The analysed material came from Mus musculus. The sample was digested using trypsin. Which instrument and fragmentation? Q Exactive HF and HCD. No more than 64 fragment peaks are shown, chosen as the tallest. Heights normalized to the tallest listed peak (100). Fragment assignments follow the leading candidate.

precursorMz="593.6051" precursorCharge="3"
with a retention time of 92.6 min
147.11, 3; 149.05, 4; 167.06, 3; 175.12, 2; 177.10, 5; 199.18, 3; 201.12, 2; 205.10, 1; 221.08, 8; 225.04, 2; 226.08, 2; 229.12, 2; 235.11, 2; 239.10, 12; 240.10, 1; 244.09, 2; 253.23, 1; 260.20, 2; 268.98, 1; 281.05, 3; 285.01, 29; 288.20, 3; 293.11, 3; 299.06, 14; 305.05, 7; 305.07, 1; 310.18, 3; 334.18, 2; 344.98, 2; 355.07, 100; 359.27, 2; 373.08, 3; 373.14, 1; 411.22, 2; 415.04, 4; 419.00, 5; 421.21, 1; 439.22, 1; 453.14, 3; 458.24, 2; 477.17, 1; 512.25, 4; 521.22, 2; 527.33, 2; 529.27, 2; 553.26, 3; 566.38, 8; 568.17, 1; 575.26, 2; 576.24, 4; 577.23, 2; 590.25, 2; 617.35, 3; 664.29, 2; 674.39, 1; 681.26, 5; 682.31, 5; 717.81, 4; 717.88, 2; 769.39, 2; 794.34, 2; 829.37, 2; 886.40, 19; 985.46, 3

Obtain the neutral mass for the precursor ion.
The expression (m/z − 1.00728) × 3 evaluates to 1777.793 Da.

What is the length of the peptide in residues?
The peptide has 14 residues.

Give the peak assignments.
147.11  y1
310.18  y2
439.22  y3
553.26  y4
682.31  y5
829.37  y6
886.40  y7
985.46  y8
229.12  b2
521.22  b4
681.26  b5
794.34  b6
421.21  y3-H2O
664.29  y5-H2O
201.12  a2

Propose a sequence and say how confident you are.
- LDYEC[+57.0215]LVGFENEYK	firm

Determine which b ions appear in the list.
b2, b4, b5 and b6.

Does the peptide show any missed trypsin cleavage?
Missed cleavages: none.